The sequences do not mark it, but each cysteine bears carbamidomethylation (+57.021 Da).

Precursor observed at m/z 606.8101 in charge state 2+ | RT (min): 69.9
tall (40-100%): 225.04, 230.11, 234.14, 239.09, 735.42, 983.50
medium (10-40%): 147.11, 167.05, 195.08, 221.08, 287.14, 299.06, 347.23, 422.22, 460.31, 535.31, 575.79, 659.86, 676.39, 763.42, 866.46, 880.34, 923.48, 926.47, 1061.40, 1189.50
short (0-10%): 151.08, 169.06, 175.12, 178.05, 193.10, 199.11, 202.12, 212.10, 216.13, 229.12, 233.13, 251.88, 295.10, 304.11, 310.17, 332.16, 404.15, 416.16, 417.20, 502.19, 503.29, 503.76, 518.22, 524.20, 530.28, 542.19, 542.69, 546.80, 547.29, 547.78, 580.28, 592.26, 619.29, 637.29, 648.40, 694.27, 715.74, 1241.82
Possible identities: {"TQGYSTDLISK": 0.99}
Elemental formula: C52H85N13O20 | Theoretical neutral mass: 1211.6034 Da | Bond coverage: 8 of 10 | Protein match: Hemagglutinin/hemolysin-related protein (B9G79_06110, A0A1Z3N6R0) | Organism: Bdellovibrio bacteriovorus | Residues the ladder does not order: T1-Q2, T6-D7
Ions assigned:
147.11 y1
202.12 a2
212.10 b2-18
216.13 y2-18
229.12 internal DL
230.11 b2
234.14 y2
287.14 b3
304.11 internal STD
347.23 y3
417.20 internal STDL
460.31 y4
547.29 y10-18^2
676.39 y6
763.42 y7
926.47 y8
983.50 y9
Apparently also in the isolation window: SGM[Oxidation]GMSIISTSK (2+, m/z 607.79): y4 422.22, y5 535.31, y7 735.42, y8 866.46, y9 923.48

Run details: Conditions of this sample: organism: Bdellovibrio bacteriovorus; material: cells; extract: whole cell extract; method: Q Exactive, HCD, 120 min gradient. Digestion of the proteins employed trypsin. Fragmentation used: HCD.